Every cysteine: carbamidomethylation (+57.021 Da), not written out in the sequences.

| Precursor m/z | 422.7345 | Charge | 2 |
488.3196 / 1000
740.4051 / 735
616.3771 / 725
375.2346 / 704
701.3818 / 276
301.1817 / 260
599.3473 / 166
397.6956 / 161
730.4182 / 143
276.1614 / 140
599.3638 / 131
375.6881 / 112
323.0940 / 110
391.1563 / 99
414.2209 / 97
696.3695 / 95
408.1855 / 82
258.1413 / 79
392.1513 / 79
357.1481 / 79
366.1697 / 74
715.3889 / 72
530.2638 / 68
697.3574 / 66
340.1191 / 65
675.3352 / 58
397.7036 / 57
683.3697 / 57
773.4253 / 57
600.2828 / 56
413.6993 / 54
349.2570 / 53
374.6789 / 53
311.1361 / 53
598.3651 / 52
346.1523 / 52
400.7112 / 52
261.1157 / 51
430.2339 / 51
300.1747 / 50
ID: NNQLVTR (prob. 0.99)
Modified residues: none
Calculated mass: 843.4563 Da
Precursor mass error: -2.1 ppm
Intensity explained: 50%
Bonds covered: 5 of 6
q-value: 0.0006
Precursor neutral mass: 843.454 Da
Residues whose order the peaks leave open: T6-R7
Fragment assignments: 276.1614 (y2), 300.1747 (y5-NH3 2+), 340.1191 (b3-NH3), 357.1481 (b3), 375.2346 (y3), 414.2209 (precursor-NH3 2+), 488.3196 (y4), 598.3651 (y5-H2O), 599.3473 (y5-NH3), 616.3771 (y5), 730.4182 (y6)

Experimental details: Derived from Candidatus Lokiarchaeum ossiferum. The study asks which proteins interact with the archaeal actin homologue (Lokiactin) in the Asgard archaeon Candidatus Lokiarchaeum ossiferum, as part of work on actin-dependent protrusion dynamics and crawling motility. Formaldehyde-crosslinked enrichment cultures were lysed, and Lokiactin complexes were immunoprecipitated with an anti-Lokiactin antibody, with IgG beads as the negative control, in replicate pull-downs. Sample conditions: material: formaldehyde-crosslinked cell lysate; treatment: anti-Lokiactin antibody pull-down; extract: immunoprecipitation, on-bead digest. The digesting enzyme was trypsin. Mass spectrometer used: timsTOF HT.